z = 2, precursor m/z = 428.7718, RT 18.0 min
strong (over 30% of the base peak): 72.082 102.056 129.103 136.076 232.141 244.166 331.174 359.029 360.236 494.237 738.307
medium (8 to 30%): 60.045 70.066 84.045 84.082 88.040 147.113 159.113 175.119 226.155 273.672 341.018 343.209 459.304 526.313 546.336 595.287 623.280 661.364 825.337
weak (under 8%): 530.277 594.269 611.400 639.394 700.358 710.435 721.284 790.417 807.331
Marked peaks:
175.119: y1
232.141: y2
360.236: y3
226.155: b2
343.209: y3-NH3
710.435: y7-H2O
70.066: P immonium
72.082: V immonium
84.082: K-NH3 immonium
Call: KPAVTKGR
Match confidence: uncertain, 50%
Next best: RPKSGIAK (outside chance, 10%); none of these (uncertain, 40%)
More than one peptide fits the precursor and some of the fragments.
Neutral mass: 855.529 Da

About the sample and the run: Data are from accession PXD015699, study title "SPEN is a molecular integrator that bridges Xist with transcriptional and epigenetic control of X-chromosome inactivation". The specimen is from Mus musculus. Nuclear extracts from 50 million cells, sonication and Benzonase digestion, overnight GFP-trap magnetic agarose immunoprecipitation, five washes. Protein cleavage by trypsin. How were the spectra acquired? On Q Exactive HF-X, using HCD.